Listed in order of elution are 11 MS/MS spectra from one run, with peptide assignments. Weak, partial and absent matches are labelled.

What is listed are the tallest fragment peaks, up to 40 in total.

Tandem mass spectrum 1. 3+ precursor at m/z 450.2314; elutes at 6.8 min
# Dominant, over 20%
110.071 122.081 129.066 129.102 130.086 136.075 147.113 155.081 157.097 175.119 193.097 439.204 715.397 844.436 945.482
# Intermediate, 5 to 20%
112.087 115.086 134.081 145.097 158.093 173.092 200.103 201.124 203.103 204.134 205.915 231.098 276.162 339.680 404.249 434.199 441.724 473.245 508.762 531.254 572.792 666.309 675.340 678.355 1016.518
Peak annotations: none made
Peptide: unknown

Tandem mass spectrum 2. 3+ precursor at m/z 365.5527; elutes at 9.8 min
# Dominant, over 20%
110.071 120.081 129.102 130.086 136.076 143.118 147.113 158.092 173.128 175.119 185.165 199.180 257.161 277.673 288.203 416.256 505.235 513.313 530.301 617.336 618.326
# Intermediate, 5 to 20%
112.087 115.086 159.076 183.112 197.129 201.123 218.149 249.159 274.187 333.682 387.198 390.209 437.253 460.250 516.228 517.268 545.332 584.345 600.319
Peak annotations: 112.087: imm(R-NH3) | 158.092: y1-NH3 | 175.119: y1 | 257.161: y4^2 | 288.203: y2 | 513.313: y4 | 584.345: y5
Peptide: RKPEAPQIR, very likely
Bond coverage: 4 of 8 | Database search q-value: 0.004 | Stretches of unproven order: R1-E4, P6-Q7

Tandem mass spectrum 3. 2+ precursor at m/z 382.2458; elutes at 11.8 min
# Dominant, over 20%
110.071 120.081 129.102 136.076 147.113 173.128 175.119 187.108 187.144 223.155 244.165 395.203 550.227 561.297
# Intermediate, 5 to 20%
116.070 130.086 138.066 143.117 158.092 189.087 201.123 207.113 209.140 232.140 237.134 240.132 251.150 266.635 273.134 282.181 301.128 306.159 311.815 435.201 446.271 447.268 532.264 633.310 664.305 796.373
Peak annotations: 110.071: imm(H) | 129.102: y1-H2O | 130.086: y1-NH3 | 147.113: y1 | 209.140: a2 | 237.134: b2 | 282.181: internal PIA | 447.268: b4
Peptide: HVPIAVK, toss-up
Further peaks fit a co-eluting peptide: DVHYTHYGR (3+, m/z 383.18): 175.119: y1 | 232.140: y2 | 395.203: y3 | 532.264: y4 | 633.310: y5 | 796.373: y6

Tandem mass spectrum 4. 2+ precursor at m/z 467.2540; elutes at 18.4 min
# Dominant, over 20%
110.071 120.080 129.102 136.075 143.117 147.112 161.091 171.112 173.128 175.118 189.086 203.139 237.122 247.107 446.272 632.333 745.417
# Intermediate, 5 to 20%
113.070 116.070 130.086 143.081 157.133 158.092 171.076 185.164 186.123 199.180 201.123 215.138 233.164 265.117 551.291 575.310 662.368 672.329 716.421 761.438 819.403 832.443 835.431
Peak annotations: 158.092: y1-NH3 | 161.091: a2 | 171.076: b2-H2O | 175.118: y1 | 189.086: b2 | 446.272: y4 | 575.310: y5 | 632.333: y6 | 745.417: y7 | 832.443: y8
Peptide: TSLGESIAR, near certain
Bond coverage: 6 of 8 | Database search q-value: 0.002 | Stretches of unproven order: S6-A8

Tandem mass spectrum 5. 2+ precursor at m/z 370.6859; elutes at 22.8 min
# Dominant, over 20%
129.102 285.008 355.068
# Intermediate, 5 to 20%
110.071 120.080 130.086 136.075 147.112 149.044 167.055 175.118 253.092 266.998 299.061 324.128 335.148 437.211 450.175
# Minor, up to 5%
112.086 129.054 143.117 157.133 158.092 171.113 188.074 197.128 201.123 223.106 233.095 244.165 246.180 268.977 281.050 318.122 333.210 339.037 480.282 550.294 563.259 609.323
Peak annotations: none made
Peptide: unidentified

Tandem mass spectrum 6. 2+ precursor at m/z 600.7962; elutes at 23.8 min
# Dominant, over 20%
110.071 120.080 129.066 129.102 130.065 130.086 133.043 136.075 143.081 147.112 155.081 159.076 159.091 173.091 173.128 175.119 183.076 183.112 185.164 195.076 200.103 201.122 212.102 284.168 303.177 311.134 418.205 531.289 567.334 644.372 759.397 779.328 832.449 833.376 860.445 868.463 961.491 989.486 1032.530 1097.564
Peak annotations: 175.119: y1 | 195.076: b2-NH3 | 212.102: b2 | 303.177: y2 | 418.205: y3 | 531.289: y4 | 644.372: y5 | 759.397: y6 | 860.445: y7 | 989.486: y8
Peptide: NPETDIIDQR, near certain
Bond coverage: 8 of 9 | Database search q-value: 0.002 | Stretches of unproven order: N1-P2

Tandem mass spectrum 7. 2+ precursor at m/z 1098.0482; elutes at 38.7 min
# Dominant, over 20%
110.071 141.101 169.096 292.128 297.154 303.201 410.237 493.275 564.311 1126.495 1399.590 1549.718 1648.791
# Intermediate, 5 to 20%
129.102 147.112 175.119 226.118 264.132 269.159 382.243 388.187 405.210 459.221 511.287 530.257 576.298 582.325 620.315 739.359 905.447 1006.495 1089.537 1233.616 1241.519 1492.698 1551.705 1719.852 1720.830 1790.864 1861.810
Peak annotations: 175.119: y1 | 388.187: b3-NH3 | 405.210: b3 | 459.221: y4-NH3 | 1089.537: p-NH3^2 | 1719.852: b14 | 1790.864: b15
Peptide: EKFEKIGWEVIEAC(+57.02)AETR, long shot; alternatively M(+15.99)WPQPRLPPRPAMSEETR, long shot

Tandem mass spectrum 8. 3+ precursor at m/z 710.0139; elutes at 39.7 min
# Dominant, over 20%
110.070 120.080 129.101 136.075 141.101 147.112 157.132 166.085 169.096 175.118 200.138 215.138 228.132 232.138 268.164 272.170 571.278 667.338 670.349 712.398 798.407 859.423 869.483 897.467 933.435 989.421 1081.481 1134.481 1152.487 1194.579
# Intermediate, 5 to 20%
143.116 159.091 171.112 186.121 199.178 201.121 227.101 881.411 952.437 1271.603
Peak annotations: none made
Peptide: none found

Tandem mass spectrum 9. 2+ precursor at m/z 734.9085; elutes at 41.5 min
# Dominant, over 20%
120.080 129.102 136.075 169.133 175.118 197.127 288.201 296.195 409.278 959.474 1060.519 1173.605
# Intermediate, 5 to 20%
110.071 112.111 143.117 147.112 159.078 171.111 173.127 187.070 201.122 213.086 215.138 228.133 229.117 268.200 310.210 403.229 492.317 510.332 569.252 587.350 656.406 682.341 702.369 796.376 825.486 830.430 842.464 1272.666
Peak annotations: none made
Peptide: not identified

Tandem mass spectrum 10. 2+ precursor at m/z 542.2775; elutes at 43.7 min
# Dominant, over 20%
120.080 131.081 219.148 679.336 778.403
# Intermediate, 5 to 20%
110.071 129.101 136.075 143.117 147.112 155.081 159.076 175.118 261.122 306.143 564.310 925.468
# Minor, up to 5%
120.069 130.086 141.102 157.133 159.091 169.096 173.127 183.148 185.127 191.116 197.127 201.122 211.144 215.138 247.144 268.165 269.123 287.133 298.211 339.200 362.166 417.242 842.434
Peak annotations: 120.080: imm(F) | 131.081: a2 | 159.076: b2 | 175.118: y1 | 219.148: internal FV-CO | 247.144: internal FV | 287.133: y2-NH3 | 306.143: b3 | 362.166: internal FVD | 417.242: y3 | 564.310: y4 | 679.336: y5 | 778.403: y6 | 925.468: y7
Peptide: SAFVDFLER, very likely
Bond coverage: 6 of 8 | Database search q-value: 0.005 | Stretches of unproven order: S1-A2, L7-E8

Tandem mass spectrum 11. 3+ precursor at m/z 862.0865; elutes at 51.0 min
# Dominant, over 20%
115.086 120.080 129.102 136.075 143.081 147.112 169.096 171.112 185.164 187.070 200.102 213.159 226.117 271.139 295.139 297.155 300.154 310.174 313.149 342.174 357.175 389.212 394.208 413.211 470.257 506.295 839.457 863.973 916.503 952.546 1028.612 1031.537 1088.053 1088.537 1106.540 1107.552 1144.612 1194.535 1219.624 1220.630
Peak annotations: none made
Peptide: no confident match

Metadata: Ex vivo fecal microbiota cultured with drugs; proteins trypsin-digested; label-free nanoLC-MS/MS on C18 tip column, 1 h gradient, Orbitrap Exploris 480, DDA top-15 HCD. The sample: organism: human gut metagenome; material: feces (ex vivo cultured gut microbiota). The peptides result from digestion with trypsin. Mass spectrometer Orbitrap Exploris 480, fragmentation HCD.